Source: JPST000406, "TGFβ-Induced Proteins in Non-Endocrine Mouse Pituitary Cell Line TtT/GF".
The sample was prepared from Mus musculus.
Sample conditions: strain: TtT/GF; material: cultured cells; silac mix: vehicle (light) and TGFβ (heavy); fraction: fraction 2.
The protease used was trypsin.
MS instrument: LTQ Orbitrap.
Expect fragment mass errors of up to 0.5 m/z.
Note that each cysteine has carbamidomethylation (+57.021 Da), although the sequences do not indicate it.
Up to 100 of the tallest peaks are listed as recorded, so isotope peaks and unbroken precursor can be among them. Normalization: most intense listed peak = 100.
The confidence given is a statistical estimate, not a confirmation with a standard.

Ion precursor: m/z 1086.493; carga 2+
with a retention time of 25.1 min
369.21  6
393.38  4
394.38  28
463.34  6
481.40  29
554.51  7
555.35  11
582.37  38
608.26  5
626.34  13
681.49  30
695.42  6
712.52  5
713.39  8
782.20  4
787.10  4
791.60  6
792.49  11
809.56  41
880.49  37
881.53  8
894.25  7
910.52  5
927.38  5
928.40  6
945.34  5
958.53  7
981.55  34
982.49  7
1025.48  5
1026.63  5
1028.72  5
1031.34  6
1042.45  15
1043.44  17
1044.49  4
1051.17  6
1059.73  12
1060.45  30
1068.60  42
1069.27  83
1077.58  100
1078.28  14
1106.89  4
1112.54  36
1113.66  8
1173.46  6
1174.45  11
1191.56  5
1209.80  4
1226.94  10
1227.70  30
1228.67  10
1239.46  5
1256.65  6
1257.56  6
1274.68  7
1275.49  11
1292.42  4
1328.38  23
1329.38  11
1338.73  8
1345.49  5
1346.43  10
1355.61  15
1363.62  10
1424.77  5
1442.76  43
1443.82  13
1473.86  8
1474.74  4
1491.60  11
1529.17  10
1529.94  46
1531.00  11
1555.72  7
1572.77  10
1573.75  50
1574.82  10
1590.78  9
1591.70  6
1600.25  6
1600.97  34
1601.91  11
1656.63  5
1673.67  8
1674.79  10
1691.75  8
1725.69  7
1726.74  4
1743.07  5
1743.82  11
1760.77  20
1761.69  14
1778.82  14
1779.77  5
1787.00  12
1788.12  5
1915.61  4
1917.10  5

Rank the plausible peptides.
QQEGEASSQDMTAQVTSPSGK[Label:13C(6)]
Confidence in the match: 0.99

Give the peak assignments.
y4 394.38, y5 481.40, y6 582.37, y7 681.49, y8 809.56, y9 880.49, y10 981.55, y11 1112.54, y12 1227.70, y13 1355.61, y14 1442.76, y15 1529.94, y16 1600.97, y18 1787.00, y18^2+ 894.25, y19^2+ 958.53, b9 945.34, b10 1060.45, b11 1191.56, b12 1292.42, b13 1363.62, b14 1491.60, b15 1590.78, b16 1691.75, b17 1778.82, y5-H2O 463.34, y8-H2O 791.60, y12-H2O 1209.80, y13-NH3 1338.73, y14-H2O 1424.77, b3-NH3 369.21, b5-NH3 555.35, b6-NH3 626.34, b7-H2O 712.52, b7-NH3 713.39, b9-H2O 927.38, b9-NH3 928.40, b10-H2O 1042.45, b10-NH3 1043.44, b11-H2O 1173.46, b11-NH3 1174.45, b12-H2O 1274.68, b12-NH3 1275.49, b13-H2O 1345.49, b15-H2O 1572.77, b15-NH3 1573.75, b16-H2O 1673.67, b16-NH3 1674.79, b17-H2O 1760.77, parent-H2O^2+ 1077.58, y9 isotope 881.53, y10 isotope 982.49, b10-NH3 isotope 1044.49, y11 isotope 1113.66, y12 isotope 1228.67, y14 isotope 1443.82, y15 isotope 1531.00, b15-NH3 isotope 1574.82, b15 isotope 1591.70, y16 isotope 1601.91, b17-H2O isotope 1761.69, b17 isotope 1779.77, y18 isotope 1788.12

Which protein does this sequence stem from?
Filamin-C (Flnc, Q8VHX6), residues 2241 to 2261.